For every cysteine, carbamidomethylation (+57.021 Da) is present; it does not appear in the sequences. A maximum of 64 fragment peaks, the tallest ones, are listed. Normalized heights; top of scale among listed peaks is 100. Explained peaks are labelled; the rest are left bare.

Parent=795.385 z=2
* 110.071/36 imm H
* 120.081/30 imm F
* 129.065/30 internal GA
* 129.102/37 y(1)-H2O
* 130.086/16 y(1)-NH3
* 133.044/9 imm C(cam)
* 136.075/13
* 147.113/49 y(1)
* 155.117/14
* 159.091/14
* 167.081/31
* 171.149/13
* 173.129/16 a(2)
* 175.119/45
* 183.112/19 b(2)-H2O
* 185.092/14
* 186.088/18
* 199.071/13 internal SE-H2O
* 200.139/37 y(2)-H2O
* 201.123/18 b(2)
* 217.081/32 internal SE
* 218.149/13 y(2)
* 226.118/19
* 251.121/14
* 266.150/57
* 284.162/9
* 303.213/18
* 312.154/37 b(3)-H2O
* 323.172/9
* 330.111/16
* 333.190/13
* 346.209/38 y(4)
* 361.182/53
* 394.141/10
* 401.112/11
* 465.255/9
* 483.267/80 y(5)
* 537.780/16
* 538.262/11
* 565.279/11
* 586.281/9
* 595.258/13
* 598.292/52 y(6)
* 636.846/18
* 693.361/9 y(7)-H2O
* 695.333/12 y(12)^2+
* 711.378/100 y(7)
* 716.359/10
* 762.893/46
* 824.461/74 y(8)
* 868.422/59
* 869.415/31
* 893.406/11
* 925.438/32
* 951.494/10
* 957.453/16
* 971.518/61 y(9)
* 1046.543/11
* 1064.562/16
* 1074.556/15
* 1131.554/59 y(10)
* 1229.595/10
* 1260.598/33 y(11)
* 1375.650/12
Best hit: LSEECFILDHGAAK [very strong]
PTMs: only the fixed ones; Formula: C69H108N18O23S; Calculated monoisotopic mass: 1588.7555 Da; Bonds covered: 11 of 13; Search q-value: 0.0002; Protein's organism: Mus musculus; Neutral mass: 1588.755 Da; Termini: one end was not made by the enzyme

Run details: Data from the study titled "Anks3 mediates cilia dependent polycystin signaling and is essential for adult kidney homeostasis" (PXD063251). Sample species: Mus musculus. Sample details: strain: Pkd1 flox/flox; Pax8rtTA; TetOCre; material: primary kidney cell culture; extract: anti-Anks3 immunoprecipitate, 75 kDa gel band. Digestion protease: trypsin. The peptides were measured on Q Exactive Plus.